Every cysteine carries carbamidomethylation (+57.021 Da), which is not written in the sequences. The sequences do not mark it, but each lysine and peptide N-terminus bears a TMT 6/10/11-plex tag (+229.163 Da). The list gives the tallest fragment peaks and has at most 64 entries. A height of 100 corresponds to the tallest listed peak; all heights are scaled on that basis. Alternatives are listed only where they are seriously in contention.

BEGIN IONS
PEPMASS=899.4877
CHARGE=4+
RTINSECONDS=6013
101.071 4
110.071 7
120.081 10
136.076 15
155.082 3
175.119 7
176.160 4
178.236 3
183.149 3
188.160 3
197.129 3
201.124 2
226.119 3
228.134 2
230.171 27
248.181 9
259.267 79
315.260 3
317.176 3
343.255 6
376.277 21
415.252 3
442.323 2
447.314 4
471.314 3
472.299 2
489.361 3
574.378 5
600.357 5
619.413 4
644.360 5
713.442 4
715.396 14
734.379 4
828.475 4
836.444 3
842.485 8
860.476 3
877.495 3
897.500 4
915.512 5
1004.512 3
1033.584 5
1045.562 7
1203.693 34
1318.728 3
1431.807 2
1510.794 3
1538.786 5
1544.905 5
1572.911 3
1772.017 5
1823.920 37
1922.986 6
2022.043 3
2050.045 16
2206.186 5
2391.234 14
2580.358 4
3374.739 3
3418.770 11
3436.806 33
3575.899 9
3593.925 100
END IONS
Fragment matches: y1 175.119 | y3 619.413 | y5 877.495 | y7 1033.584 | y9 1203.693 | y10 1318.728 | y11 1431.807 | y12 1544.905 | y14 1772.017 | b2 415.252 | b4 644.360 | b5 715.396 | b6 828.475 | b7 915.512 | b16 1823.920 | b17 1922.986 | y5-NH3 860.476 | b7-H2O 897.500 | internal GLG 228.134 | Q immonium 101.071 | tag ion 230.171
Sequence: GQTQALSVCTLGALGDVQILDGLGVEESKR and a sodium ion in place of a proton (+21.982 Da), position not fixed by the fragments, 0.90
Protein match: Polyribonucleotide nucleotidyltransferase (pnp, P50849)
Species: Bacillus subtilis
Precursor neutral mass: 3593.922 Da

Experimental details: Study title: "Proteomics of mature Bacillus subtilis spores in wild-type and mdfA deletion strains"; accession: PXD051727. Origin (species): Bacillus subtilis PY79. Recorded for this sample: strain: PY79; material: mature spores; extract: high pH reversed-phase peptide fraction; fraction: 4. The proteins were cleaved with trypsin. Instrument of acquisition: Orbitrap Fusion.